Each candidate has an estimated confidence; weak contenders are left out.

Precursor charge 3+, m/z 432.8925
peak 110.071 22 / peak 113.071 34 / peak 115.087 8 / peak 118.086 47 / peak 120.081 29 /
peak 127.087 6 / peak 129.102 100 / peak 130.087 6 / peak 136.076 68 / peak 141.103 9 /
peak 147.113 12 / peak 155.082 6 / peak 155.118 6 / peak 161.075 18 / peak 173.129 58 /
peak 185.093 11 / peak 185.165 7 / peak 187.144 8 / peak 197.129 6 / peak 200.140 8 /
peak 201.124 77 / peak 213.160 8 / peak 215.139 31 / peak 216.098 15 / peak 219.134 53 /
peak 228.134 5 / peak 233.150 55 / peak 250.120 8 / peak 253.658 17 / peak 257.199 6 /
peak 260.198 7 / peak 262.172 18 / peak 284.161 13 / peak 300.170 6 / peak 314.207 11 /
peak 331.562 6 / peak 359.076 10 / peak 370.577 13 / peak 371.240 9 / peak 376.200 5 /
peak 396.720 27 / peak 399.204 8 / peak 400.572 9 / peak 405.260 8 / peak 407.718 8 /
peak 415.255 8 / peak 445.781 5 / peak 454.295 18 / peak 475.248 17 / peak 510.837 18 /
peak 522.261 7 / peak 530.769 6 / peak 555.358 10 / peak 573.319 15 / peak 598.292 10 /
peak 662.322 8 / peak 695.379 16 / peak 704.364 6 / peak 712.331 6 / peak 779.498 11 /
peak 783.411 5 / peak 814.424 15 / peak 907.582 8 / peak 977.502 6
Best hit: KKNPMTNYTTV (prob. 99%)
Modifications: none | Molecular formula: C56H93N15O18S | Precursor mass error: +1.0 ppm | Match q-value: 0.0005 | Residues whose order the peaks leave open: P4-M5, T6-N7, Y8-T9
Fragment annotation: 118.09 -> y1; 219.13 -> y2; 257.20 -> b2; 129.10 -> b2++; 371.24 -> b3; 300.17 -> b5++; 814.42 -> b7; 407.72 -> b7++; 201.12 -> y2-H2O; 399.20 -> b7-NH3++; 530.77 -> b9-H2O++; 136.08 -> Imm-Y

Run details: Organisms in this study: Escherichia coli and Homo sapiens. Sample conditions: strain: A549; material: cells. Digestion enzyme: none used. Recorded with HCD fragmentation (instrument: Orbitrap Exploris 480).